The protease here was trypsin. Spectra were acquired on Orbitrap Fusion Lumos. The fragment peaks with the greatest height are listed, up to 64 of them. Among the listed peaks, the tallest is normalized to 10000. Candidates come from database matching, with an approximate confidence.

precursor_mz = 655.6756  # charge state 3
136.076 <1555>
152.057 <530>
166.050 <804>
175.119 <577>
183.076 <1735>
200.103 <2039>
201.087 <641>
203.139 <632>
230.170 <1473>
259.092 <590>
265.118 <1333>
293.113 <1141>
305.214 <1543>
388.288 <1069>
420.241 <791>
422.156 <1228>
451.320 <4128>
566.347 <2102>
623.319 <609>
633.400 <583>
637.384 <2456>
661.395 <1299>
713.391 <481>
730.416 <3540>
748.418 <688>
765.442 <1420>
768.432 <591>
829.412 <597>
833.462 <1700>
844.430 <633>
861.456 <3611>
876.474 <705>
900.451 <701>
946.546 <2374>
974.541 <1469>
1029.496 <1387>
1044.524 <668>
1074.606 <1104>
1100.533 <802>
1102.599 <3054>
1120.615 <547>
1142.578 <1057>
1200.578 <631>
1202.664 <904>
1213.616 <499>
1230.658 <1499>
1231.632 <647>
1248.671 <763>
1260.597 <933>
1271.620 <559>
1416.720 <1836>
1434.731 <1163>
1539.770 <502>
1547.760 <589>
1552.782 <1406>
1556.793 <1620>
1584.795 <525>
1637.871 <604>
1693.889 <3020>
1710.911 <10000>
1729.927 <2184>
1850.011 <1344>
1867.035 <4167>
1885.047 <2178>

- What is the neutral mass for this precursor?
  1964.005 Da, found by subtracting 1.00728 from the m/z and multiplying the difference by 3.

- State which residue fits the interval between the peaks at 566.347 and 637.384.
  The interval measures 71.037 and matches alanine (A), residue mass 71.037.

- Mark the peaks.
  305.21 is intact tag; 451.32 is y1; 566.35 is y2; 633.40 is a3; 637.38 is y3; 661.40 is b3; 730.42 is b4-98; 748.42 is y4-17; 765.44 is y4; 861.46 is b5-98; 876.47 is y5-17; 974.54 is b6-98; 1102.60 is b7-98; 1200.58 is b7; 1230.66 is b8-98; 1416.72 is b10-98

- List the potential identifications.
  {"(+304.21)-RAES(+79.97)MLQQADK(+304.21)": 0.99}

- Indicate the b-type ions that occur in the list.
  b3 and b7.

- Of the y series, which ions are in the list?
  y1, y2, y3 and y4.